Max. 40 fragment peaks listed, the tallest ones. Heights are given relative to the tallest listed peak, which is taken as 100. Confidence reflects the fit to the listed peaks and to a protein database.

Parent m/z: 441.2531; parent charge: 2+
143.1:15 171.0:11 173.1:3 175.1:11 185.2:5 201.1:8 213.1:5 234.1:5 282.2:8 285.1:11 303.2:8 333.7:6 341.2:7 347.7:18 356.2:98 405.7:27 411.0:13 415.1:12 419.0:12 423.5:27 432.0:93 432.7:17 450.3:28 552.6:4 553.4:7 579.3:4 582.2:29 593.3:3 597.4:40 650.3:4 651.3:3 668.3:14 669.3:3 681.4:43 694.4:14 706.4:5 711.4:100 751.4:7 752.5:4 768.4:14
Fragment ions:
* 175.1 = y1
* 303.2 = y2
* 450.3 = y3
* 597.4 = y4
* 711.4 = y5
* 356.2 = y5(2+)
* 405.7 = y6(2+)
* 171.0 = b2
* 285.1 = b3
* 579.3 = b5
* 694.4 = y5-NH3
* 143.1 = a2
* 432.0 = p-H2O(2+)
Best candidate: AVNFFKR
Confidence in the match: very high
Modified residues: none; Chemical formula: C42H64N12O9; Precursor mass error: -0.3 ppm; Explained intensity: 62%; Protein match: Fibrinogen-binding protein (NWMN_1066, A0A0H3KCA1); Precursor neutral mass: 880.492 Da; Order not shown by the fragments: none

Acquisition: Species: Staphylococcus aureus subsp. aureus str. Newman. Sample details: strain: Newman; material: cells; medium: chemically defined medium without methionine; treatment: methionine addition after methionine deprivation; dose: 10 mM methionine. The peptides result from digestion with trypsin. Fragment tolerance: 0.5 m/z.